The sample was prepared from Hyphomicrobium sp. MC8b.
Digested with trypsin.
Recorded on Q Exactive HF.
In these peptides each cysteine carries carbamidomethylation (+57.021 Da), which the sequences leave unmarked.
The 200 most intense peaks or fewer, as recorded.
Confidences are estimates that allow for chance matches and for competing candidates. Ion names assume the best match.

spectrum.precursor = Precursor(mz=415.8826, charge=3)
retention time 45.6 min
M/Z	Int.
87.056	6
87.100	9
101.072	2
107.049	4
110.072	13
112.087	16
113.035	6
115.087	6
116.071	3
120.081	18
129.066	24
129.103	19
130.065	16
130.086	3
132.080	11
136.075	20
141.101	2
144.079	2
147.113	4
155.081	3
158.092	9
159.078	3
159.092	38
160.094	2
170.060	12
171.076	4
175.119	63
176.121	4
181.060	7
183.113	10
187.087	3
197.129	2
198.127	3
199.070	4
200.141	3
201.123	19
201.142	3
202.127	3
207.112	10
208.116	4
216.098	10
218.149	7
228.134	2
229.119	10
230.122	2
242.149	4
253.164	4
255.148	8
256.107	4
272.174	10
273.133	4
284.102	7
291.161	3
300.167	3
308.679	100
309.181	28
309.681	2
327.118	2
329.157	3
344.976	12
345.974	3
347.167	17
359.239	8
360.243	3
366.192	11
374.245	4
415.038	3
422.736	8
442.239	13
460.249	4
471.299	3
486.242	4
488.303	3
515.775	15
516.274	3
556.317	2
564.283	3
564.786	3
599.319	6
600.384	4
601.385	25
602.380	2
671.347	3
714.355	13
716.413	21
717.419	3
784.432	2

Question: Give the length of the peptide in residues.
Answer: A total of 10 residues.

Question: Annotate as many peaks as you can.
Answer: 308.679: y(5)(2+); 175.119: y(1); 159.092: imm W; 309.181: y(5)(2+)+i; 201.123: int(ID-28); 347.167: y(3); 112.087: imm R-17; 515.775: y(8)(2+); 714.355: y(6)-17; 442.239: int(DLRG); 366.192: y(6)(2+); 216.098: b(2); 229.119: int(ID); 158.092: y(1)-17; 422.736: y(7)(2+); 87.056: imm N; 599.319: y(5)-17; 486.242: y(4)-17; 199.070: b(2)-17; 176.121: y(1)+i; 564.283: y(9)-17(2+); 300.167: y(5)-17(2+); 516.274: y(8)(2+)+i; 202.127: int(ID-28)+i; 564.786: y(9)-17(2+)+i; 329.157: y(3)-18; 309.681: y(5)(2+)+2i; 230.122: int(ID)+i; 160.094: imm W+i

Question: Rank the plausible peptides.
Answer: TNWIDLRGDR
P(correct): 0.99
Alternatives: none

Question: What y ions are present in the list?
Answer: y1, y3, y5, y6, y7 and y8.

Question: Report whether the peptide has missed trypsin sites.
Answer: Missed cleavages: 1; C-terminal to R7.

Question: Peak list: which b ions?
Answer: b2.

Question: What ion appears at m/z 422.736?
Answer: You are looking at y(7)(2+) at m/z 422.736, which corresponds to the last 7 residues (IDLRGDR), charge 2+.